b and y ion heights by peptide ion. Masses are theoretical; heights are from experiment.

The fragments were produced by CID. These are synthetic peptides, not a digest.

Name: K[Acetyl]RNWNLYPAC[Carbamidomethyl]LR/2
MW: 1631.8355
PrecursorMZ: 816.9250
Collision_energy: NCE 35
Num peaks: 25
288.203 40 y2
327.214 80 b2
441.257 70 b3
448.234 40 y3
519.271 50 y4
557.793 30 b8(2+)
593.312 20 b9(2+)
596.800 10 y9(2+)
616.324 829 y5
627.336 40 b4
673.327 20 b10(2+)
729.869 10 b11(2+)
731.872 30 y11(2+)
741.379 120 b5
779.387 470 y6
854.463 220 b6
892.471 180 y7
1006.514 250 y8
1017.526 999 b7
1114.579 20 b8
1185.616 130 b9
1192.593 220 y9
1306.636 270 y10
1345.647 60 b10
1458.731 170 b11

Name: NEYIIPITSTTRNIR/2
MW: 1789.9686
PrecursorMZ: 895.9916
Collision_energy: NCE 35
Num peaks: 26
402.246 56 y3
407.156 859 b3
474.765 56 y8(2+)
520.240 225 b4
531.307 14 y9(2+)
558.347 28 y4
579.833 281 y10(2+)
633.324 56 b5
636.375 141 y11(2+)
692.917 98 y12(2+)
730.377 42 b6
752.394 42 b13(2+)
760.442 28 y6
774.449 999 y13(2+)
808.936 14 b14(2+)
838.970 70 y14(2+)
843.461 28 b7
847.474 56 y7
948.522 42 y8
1158.659 535 y10
1271.743 70 y11
1384.827 28 y12
1389.737 42 b12
1503.780 28 b13
1547.890 14 y13
1616.864 155 b14

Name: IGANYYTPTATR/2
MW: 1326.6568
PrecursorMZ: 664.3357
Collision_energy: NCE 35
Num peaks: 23
242.150 20 b3
276.167 20 y2
347.204 20 y3
356.193 100 b4
448.251 40 y4
486.743 50 y8(2+)
519.256 130 b5
543.764 30 y9(2+)
545.304 649 y5
579.283 40 y10(2+)
607.794 60 y11(2+)
646.352 999 y6
682.320 60 b6
783.367 70 b7
809.415 959 y7
880.420 10 b8
972.479 470 y8
981.468 30 b9
1052.505 40 b10
1086.521 100 y9
1153.552 10 b11
1157.559 20 y10
1214.580 40 y11

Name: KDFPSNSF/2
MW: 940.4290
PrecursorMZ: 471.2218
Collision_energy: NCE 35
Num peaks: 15
166.086 553 y1
244.129 77 b2
244.629 46 b4(2+)
253.118 492 y2
345.166 61 b6(2+)
367.161 46 y3
388.682 446 b7(2+)
391.198 999 b3
454.193 292 y4
488.250 138 b4
551.246 953 y5
575.282 92 b5
689.325 415 b6
698.314 92 y6
776.357 953 b7

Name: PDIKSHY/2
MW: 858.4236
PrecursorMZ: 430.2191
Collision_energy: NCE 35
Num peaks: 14
182.081 230 y1
213.087 959 b2
319.140 90 y2
324.179 320 y5(2+)
326.171 210 b3
339.682 709 b6(2+)
381.693 180 y6(2+)
406.172 260 y3
454.266 50 b4
534.267 300 y4
541.298 30 b5
647.351 999 y5
678.357 260 b6
762.378 260 y6

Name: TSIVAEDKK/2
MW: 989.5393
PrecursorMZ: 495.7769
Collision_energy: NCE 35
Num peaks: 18
147.113 50 y1
189.087 100 b2
275.208 589 y2
302.171 210 b3
345.195 40 y6(2+)
390.235 110 y3
401.239 649 b4
422.724 100 b8(2+)
445.253 260 y8(2+)
472.277 110 b5
519.277 160 y4
590.314 919 y5
601.319 70 b6
689.383 999 y6
716.346 509 b7
802.467 380 y7
844.441 190 b8
889.499 30 y8